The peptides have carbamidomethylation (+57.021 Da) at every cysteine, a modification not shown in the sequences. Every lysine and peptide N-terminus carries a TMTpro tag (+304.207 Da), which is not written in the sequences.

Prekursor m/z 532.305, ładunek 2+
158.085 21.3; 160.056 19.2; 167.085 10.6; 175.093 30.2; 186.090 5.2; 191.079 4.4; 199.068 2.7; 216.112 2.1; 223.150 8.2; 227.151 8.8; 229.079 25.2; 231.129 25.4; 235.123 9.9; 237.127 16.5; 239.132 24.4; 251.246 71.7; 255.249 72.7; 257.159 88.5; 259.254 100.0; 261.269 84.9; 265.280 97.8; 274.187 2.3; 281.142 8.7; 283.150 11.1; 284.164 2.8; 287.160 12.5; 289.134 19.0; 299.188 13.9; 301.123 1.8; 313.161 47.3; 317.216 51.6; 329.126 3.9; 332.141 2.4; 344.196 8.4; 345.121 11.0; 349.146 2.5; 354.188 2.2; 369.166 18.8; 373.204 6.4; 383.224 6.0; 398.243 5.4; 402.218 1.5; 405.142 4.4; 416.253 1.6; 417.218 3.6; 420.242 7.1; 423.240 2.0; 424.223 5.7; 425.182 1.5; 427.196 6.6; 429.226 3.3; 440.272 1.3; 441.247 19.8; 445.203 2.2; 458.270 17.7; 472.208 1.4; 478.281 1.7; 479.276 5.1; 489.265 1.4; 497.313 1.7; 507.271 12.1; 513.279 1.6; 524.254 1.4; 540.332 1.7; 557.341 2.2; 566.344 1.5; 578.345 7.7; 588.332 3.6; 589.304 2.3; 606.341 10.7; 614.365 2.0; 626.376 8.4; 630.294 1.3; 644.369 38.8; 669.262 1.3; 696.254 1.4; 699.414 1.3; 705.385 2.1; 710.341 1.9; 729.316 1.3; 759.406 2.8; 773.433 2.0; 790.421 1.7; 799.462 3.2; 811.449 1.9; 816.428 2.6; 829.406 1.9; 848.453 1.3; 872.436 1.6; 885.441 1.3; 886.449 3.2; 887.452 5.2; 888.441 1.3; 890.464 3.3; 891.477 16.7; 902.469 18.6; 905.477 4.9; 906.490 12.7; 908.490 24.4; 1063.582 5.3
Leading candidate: DSVPSVR - 90%
Modifications: only the fixed ones | Molecular formula: C39[13C]7H79N11[15N]2O15 | Theoretical neutral mass: 1062.5994 Da | Share of listed intensity explained: 18% | Backbone bonds with an ion: 4 of 6 | Neutral mass: 1062.595 Da
Identified fragments: y2-NH3 at 257.159; y2 at 274.187; y3-NH3 at 344.196; b1 at 420.242; y4-NH3 at 441.247; y4 at 458.270; a2 at 479.276; b2-H2O at 489.265; b2 at 507.271; y5 at 557.341; a3 at 578.345; b3-H2O at 588.332; b3 at 606.341; y6 at 644.369; b5 at 790.421

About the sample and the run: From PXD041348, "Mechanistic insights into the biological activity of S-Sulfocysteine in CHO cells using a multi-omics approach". This one is from Cricetulus griseus. Peptides were produced with trypsin as the protease. The mass spectrometer was timsTOF Pro.